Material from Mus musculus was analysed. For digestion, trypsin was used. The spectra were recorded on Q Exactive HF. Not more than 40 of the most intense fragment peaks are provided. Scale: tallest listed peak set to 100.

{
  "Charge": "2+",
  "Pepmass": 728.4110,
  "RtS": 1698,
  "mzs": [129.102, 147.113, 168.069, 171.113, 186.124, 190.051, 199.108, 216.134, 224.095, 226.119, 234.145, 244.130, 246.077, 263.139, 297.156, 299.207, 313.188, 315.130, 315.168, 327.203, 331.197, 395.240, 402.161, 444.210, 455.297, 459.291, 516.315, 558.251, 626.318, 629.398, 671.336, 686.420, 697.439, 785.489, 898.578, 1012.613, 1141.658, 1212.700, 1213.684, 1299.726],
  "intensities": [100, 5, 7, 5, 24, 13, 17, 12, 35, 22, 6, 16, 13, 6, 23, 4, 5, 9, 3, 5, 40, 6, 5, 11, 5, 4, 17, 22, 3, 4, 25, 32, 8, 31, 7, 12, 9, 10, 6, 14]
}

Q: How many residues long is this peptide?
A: 14 amino acid residues.

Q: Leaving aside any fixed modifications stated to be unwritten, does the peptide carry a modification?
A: Yes (carbamidomethylation on the N-terminus).

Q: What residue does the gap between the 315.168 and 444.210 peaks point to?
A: The step is 129.042; glutamate (E) has residue mass 129.043 and matches it.

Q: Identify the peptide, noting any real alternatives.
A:
- (cam)-VSAENIVGIGKPSK | 90%

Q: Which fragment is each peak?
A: 129.10 a1 | 147.11 y1 | 171.11 int. GI | 186.12 int. GK | 216.13 a2 | 226.12 b2-H2O | 234.15 y2 | 244.13 b2 | 297.16 b3-H2O | 299.21 int. IGK | 313.19 y3-H2O | 315.13 int. AEN | 315.17 b3 | 327.20 int. NIV | 331.20 y3 | 402.16 int. SAEN | 444.21 b4 | 459.29 y4 | 516.32 y5 | 558.25 b5 | 629.40 y6 | 671.34 b6 | 686.42 y7 | 785.49 y8 | 898.58 y9 | 1012.61 y10 | 1141.66 y11 | 1212.70 y12 | 1299.73 y13

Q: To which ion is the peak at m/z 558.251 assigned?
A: m/z 558.251 is b5: the first 5 residues (VSAEN), charge 1+.